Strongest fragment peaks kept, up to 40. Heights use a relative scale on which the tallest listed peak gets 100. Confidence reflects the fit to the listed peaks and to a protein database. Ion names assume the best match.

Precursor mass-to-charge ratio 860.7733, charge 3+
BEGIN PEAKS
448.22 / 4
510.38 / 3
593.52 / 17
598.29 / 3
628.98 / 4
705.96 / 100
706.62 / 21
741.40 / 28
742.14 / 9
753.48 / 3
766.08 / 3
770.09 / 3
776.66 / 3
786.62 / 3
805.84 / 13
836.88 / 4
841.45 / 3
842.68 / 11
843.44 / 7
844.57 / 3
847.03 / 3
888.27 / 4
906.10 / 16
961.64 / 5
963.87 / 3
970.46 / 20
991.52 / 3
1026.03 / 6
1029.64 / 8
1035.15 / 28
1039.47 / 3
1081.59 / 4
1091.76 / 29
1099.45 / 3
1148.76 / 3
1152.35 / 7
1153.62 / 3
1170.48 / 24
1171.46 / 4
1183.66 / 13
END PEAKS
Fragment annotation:
448.22 → y3
1029.64 → y8
593.52 → y9++
628.98 → y10++
705.96 → y12++
741.40 → y13++
805.84 → y14++
906.10 → y16++
1035.15 → y18++
1091.76 → y19++
1183.66 → y21++
841.45 → b8
1099.45 → b10
1170.48 → b11
776.66 → b15++
1081.59 → b10-H2O
970.46 → b9 or y17++
1171.46 → b11 13C
Leading candidate: LTAIIEEAEEAPGARPQLQDAW(+15.99)R
Assignment confidence: more likely than not, 65%

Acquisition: The sample was obtained from Homo sapiens. Recorded for this sample: strain: MCF-7; material: cells; extract: immunoprecipitate, in-gel trypsin digest. Digestion of the proteins employed trypsin. MS2 resolution: low (0.5 m/z tolerance).